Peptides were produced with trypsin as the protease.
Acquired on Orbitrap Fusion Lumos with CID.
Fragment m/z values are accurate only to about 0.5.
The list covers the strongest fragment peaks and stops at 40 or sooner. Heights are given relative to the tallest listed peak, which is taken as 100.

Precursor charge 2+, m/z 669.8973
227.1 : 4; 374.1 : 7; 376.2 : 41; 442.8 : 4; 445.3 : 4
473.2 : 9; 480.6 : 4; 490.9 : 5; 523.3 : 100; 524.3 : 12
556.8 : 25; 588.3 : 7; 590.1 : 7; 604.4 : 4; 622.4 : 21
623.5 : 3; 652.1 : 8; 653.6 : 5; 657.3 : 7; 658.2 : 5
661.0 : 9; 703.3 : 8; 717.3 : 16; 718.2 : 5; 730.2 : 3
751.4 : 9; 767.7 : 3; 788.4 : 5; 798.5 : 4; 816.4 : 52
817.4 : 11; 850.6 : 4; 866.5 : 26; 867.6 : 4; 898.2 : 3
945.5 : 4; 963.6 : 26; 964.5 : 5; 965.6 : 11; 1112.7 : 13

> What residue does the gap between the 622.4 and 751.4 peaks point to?
The gap amounts to 129.0; the matching residue is glutamate (E) at residue mass 129.0.

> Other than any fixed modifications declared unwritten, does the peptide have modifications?
Yes. Modification list: a TMT 6/10/11-plex tag on K9.

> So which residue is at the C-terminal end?
Lysine (K).

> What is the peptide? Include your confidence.
IIFVDEVFK(tmt) [99%]

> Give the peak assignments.
y2: 523.3
b7: 816.4
y1: 376.2
y5: 866.5
b8: 963.6
y7++: 556.8
y3: 622.4
b6: 717.3
y7: 1112.7
y2 13C: 524.3
y6: 965.6
b7 13C: 817.4
precursor-H2O++: 661.0
y4: 751.4
b4: 473.2
b5: 588.3
b3: 374.1
b8 13C: 964.5
b6 13C: 718.2
a7: 788.4
b2: 227.1
y5 13C: 867.6
a4: 445.3
b7-H2O: 798.5
b8-H2O: 945.5
y3 13C: 623.5

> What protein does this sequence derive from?
E3 ubiquitin-protein ligase UHRF1 (UHRF1, Q96T88), residues 271 to 279.

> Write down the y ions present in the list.
y1, y2, y3, y4, y5, y6 and y7.

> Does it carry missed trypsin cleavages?
None.